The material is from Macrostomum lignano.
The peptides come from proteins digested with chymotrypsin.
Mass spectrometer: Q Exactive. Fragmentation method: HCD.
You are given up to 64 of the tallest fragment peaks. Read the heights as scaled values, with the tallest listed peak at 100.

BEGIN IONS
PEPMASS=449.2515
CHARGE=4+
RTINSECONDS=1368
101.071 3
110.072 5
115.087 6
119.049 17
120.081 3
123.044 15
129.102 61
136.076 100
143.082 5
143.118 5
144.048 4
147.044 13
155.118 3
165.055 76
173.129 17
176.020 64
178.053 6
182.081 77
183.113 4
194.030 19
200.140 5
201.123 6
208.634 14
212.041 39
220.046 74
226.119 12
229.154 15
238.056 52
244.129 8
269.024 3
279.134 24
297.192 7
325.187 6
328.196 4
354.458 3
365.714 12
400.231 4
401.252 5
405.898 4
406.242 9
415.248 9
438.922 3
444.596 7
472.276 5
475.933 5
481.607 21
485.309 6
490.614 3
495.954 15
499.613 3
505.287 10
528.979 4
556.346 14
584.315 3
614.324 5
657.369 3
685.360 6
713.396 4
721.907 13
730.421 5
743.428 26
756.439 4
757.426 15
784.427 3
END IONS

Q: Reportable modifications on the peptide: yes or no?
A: No, none.

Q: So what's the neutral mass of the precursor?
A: 1792.977 Da, obtained as 4 × (m/z − 1.00728).

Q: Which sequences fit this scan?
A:
#1 KRDTTKVTERVQAVY (high, 98%)

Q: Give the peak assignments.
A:
182.081 → y1
400.231 → b3
730.421 → b6
365.714 → b6 2+
415.248 → b7 2+
405.898 → b10 3+
438.922 → b11 3+
721.907 → b12 2+
481.607 → b12 3+
757.426 → b13 2+
505.287 → b13 3+
584.315 → b5-H2O
713.396 → b6-NH3
406.242 → b7-H2O 2+
101.071 → imm(Q)
136.076 → imm(Y)

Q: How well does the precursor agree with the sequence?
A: The expected m/z is 449.2522, making the error -1.5 ppm.